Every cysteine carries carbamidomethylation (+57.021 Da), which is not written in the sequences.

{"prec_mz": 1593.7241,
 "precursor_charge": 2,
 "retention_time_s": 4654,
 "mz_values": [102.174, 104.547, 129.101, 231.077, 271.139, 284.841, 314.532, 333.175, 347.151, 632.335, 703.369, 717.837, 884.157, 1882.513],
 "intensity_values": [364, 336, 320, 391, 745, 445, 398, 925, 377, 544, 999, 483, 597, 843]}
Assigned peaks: a2 (129.101), b3 (271.139), y3 (333.175), y5 (632.335), y6 (703.369)
Sequences that fit: {"GVNLEESLEYLQFMENAEEEEAWLGEK": "toss-up"}
Neutral mass: 3185.434 Da

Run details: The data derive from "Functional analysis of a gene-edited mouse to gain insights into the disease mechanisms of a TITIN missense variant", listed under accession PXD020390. The material is from Mus musculus. The study characterises a CRISPR-edited mouse carrying the titin A178D missense variant, which is linked to non-compaction and dilated cardiomyopathy, to find the disease mechanism. Unsupervised proteomics compared hearts from wild-type and homozygous A178D littermates, with the myofilament and cytoplasmic protein fractions analysed separately. Sample conditions: material: heart. Protease: trypsin. The peptides were measured on Q Exactive.